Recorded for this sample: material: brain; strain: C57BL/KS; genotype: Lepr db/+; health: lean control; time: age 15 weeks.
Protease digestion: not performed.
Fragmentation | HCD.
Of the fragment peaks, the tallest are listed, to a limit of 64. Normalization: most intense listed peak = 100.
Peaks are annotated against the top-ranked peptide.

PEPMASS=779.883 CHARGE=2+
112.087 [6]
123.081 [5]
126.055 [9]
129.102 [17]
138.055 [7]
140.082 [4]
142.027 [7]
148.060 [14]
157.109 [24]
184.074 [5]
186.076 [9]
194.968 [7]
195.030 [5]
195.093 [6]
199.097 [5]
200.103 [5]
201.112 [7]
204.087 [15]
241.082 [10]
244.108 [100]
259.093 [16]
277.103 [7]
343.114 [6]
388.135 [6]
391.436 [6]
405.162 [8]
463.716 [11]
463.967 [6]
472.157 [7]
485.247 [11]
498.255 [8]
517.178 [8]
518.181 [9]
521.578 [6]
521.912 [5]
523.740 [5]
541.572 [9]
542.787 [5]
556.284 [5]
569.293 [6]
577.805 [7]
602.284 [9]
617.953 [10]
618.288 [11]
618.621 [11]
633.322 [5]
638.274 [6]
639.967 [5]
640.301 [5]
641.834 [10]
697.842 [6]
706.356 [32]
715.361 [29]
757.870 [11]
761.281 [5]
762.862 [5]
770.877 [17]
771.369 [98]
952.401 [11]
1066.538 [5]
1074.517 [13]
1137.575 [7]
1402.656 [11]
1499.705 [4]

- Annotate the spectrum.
  * 148.060 = y1+ +E
* 277.103 = y2+ +E
* 405.162 = y3+ +Q
* 1074.517 = y10+
* 602.284 = y11++ +E
* 1402.656 = y13+ +QA
* 485.247 = b4+
* 556.284 = b5+ +A
* 577.805 = b11++
* 641.834 = b12++ +Q
* 706.356 = b13++ +E
* 259.093 = y2-H2O+
* 388.135 = y3-NH3+
* 640.301 = b6-NH3+
* 498.255 = b9-NH3++
* 1066.538 = b10-NH3+
* 1137.575 = b11-NH3+
* 569.293 = b11-NH3++
* 633.322 = b12-NH3++
* 697.842 = b13-NH3++
* 770.877 = precursor-H2O++
* 771.369 = precursor-NH3++
* 200.103 = int QA
* 112.087 = R-NH3 immonium

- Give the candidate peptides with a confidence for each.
  RQAEATRQAAAQEE
Confidence: very strong, 99%
Not ruled out: none